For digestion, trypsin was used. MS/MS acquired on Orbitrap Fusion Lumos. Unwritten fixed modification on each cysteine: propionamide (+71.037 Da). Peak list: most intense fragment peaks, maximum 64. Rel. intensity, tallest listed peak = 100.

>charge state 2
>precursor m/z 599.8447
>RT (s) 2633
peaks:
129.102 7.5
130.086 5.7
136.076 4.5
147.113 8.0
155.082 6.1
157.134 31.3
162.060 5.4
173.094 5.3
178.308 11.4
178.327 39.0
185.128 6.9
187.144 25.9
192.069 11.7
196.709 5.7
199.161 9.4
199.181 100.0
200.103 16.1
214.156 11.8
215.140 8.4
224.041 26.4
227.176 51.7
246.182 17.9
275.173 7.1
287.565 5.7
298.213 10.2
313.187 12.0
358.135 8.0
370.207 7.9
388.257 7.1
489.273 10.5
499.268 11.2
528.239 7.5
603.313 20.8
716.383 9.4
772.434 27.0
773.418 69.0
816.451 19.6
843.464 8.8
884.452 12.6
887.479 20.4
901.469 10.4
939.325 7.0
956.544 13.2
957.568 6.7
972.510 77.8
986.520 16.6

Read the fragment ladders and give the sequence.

The 2+ precursor at m/z 599.8447 corresponds to a neutral mass of 1197.675 Da.

Take water plus a proton (19.018) as the start and read the y series from the C-terminus:
y1 147.113: +128.095 = K
y2 246.182: +99.069 = V
y 489.273: +243.091 = a gap that could be D + Q, or E + N, or G + W
y 603.313: +114.040 = N
y 716.383: +113.070 = L/I
y 773.418: +57.035 = G
y 901.469: +128.051 = Q
y 972.510: +71.041 = A
Delta (MH+ - last y): 226.17 = tentatively L/I + L/I

With a proton (1.007) as the starting point, the b ladder from the N-terminus reads:
b2 227.176: +226.169 = tentatively L/I + L/I
b3 298.213: +71.037 = A

Reading, N- to C-terminus: {226.169}AQGLN{243.091}VK (unresolved stretches are given as masses). I and L are not distinguished.

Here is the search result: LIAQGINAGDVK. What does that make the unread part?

LI weighs 226.168, for the gap of 226.169.
AGD weighs 243.086, for the gap of 243.091.
Total: 1197.672 Da calculated, 1197.675 Da from the precursor.

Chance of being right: 99%
Peak labels: [(129.10, "y1-H2O"), (130.09, "y1-NH3"), (147.11, "y1"), (157.13, "internal IA-CO"), (185.13, "internal IA"), (199.18, "a2"), (200.10, "internal AQ"), (227.18, "b2"), (246.18, "y2"), (298.21, "b3"), (313.19, "internal IAQ"), (358.14, "internal NAGD"), (370.21, "internal IAQG"), (489.27, "y5"), (603.31, "y6"), (716.38, "y7"), (773.42, "y8"), (884.45, "y9-NH3"), (901.47, "y9"), (972.51, "y10")]